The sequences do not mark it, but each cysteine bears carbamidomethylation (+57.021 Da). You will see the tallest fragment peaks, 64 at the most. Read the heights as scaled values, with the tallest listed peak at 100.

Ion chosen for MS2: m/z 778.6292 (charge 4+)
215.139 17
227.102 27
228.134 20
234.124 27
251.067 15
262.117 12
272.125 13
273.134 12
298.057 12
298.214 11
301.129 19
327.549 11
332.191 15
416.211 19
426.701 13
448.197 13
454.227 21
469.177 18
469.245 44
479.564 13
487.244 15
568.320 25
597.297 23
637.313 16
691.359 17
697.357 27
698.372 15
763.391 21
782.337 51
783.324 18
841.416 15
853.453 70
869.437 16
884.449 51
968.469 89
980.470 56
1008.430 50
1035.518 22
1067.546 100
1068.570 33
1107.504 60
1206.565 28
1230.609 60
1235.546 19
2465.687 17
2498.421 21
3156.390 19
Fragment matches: 332.191 is y3 +NAK; 469.245 is y4 +H; 568.320 is y5 +V; 697.357 is y6 +E; 853.453 is y8 +GV; 968.469 is y9 +D; 1067.546 is y10 +V; 1230.609 is y11 +Y; 298.214 is b3 +VVV; 980.470 is b9; 1206.565 is b11 +PE; 227.102 is internal-PE; 228.134 is internal-VQ; 234.124 is internal-FN-CO; 262.117 is internal-FN; 272.125 is internal-VDG; 273.134 is internal-NW-CO; 301.129 is internal-NW; 448.197 is internal-FNW; 454.227 is internal-PEVQ
Best match: VVVDVSHEDPEVQFNWYVDGVEVHNAK at M+1
Confidence: very likely
Chemical formula: C140H204N36O45 | Calculated monoisotopic mass: 3109.4781 Da | Source protein: Immunoglobulin heavy constant gamma 2 (IGHG2, P01859) | Residues: 141-167 | Species: Homo sapiens | Order not shown by the fragments: D4-D9, P10-E11, V12-W16, G20-V21, N25-K27

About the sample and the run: The sample under study is from Homo sapiens. Conditions of this sample: material: colon mucosa biopsy; clinical group: rheumatoid arthritis, gastrointestinal healthy; method: label-free LC-MS/MS, Q Exactive Plus, positive DDA. The data were collected using HCD fragmentation.